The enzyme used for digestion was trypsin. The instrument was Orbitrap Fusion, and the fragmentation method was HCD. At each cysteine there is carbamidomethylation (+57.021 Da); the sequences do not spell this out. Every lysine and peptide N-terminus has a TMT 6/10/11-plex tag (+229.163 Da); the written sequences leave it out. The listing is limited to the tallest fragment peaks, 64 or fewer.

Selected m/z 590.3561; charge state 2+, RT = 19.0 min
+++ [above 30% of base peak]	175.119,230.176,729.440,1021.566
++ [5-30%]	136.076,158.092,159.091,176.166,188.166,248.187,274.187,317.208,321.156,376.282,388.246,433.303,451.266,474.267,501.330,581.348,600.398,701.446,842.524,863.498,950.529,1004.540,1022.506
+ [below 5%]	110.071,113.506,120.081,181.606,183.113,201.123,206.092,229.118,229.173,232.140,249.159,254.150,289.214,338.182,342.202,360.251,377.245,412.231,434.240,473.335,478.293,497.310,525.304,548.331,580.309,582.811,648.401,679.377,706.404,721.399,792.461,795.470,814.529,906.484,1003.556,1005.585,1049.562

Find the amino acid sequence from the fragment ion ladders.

Given a precursor m/z of 590.3561 and a charge of 2+, the neutral mass equals 1178.698 Da.

y series, C-terminal end first, starting from the mass of water plus a proton (19.018):
y1 175.119: +156.101 = R
y2 338.182: +163.063 = Y
y3 451.266: +113.084 = L/I
y4 580.309: +129.043 = E
y5 679.377: +99.068 = V
y6 792.461: +113.084 = L/I
y7 863.498: +71.037 = A
MH+ minus the last y ion: 316.21 = S with the terminal +229.16

b ions: N-terminus first, starting mass one proton (1.007):
b1 317.208: +316.201 = S with the terminal +229.16
b2 388.246: +71.038 = A
b3 501.330: +113.084 = L/I
b4 600.398: +99.068 = V
b5 729.440: +129.042 = E
b6 842.524: +113.084 = L/I
b7 1005.585: +163.061 = Y
Between the last b ion and the whole peptide (MH+ - H2O): 156.11 = R

Sequence matched: SALVEIYR (theoretical mass 1178.686 Da). The mass differences alone cannot distinguish L from I.

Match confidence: near certain
Matched peaks:
| m/z | ion |
|---|---|
| 136.08 | Y immonium |
| 158.09 | y1-NH3 |
| 175.12 | y1 |
| 201.12 | VE-CO internal |
| 229.12 | VE internal |
| 317.21 | b1 |
| 321.16 | y2-NH3 |
| 338.18 | y2 |
| 342.20 | LVE internal |
| 360.25 | a2 |
| 388.25 | b2 |
| 434.24 | y3-NH3 |
| 451.27 | y3 |
| 473.34 | a3 |
| 501.33 | b3 |
| 580.31 | y4 |
| 581.35 | p-H2O²⁺ |
| 600.40 | b4 |
| 679.38 | y5 |
| 729.44 | b5 |
| 792.46 | y6 |
| 814.53 | a6 |
| 842.52 | b6 |
| 863.50 | y7 |
| 1005.59 | b7 |